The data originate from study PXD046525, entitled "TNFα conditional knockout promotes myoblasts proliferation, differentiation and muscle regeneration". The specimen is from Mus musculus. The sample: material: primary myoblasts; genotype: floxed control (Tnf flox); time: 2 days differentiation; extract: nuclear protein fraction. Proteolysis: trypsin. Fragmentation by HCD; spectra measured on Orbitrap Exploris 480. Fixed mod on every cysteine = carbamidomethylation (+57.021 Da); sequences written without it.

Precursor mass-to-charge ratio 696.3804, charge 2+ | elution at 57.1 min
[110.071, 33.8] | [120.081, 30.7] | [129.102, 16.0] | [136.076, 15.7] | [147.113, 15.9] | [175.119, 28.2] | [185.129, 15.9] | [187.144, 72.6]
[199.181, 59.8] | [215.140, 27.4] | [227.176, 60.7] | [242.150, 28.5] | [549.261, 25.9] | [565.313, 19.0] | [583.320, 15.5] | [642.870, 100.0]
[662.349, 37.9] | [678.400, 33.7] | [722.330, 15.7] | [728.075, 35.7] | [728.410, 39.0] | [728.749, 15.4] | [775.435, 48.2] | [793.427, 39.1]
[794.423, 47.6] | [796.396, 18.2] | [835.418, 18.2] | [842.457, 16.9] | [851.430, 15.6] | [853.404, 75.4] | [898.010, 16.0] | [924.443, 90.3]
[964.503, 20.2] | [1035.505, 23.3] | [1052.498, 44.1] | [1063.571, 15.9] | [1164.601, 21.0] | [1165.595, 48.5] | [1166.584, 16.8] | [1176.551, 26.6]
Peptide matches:
1) LLLQAGYDTELR - very strong, 99%
Mods: none
Formula: C62H102N16O20
Monoisotopic mass: 1390.7456 Da
Matched intensity: 31%
Bond coverage: 5 of 11
From protein: Protein phosphatase 1 regulatory subunit 12C (Ppp1r12c, Q3UMT1)
Position in protein: 249-260
Order not shown by the fragments: G6-L11
Matched peaks: [(136.076, "imm Y"), (175.119, "y(1)"), (199.181, "a(2)"), (227.176, "b(2)"), (853.404, "y(7)"), (924.443, "y(8)"), (1052.498, "y(9)"), (1165.595, "y(10)")]